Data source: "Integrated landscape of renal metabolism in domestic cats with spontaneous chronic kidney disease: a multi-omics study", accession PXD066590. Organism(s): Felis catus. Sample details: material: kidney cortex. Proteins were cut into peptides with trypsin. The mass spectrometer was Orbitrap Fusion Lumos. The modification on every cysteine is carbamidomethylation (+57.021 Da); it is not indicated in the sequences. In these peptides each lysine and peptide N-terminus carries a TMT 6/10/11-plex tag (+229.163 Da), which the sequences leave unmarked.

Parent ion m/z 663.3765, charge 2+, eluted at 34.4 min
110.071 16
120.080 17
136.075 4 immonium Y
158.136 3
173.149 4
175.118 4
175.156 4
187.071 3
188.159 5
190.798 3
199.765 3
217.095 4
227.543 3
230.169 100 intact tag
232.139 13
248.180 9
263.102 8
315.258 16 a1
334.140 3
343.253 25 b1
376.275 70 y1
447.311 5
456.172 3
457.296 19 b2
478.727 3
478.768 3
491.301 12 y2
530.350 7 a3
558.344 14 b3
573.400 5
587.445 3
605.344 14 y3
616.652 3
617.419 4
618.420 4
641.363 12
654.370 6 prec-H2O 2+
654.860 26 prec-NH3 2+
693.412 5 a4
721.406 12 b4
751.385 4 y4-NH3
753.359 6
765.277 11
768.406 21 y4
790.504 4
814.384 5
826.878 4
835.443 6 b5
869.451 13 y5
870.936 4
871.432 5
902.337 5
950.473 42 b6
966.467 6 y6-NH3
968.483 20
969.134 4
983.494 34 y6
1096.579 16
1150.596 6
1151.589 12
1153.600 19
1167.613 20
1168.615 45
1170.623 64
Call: LNTYNDK (0.99)
Chemical formula: C53[13C]8H98N12[15N]2O18; Error: -0.6 ppm; Bonds covered: 6 of 6; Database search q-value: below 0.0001; Protein: Collagen type XII alpha 1 chain (COL12A1, A0ABI7XGY5); Protein positions: 2377-2383; Observed mass: 1324.738 Da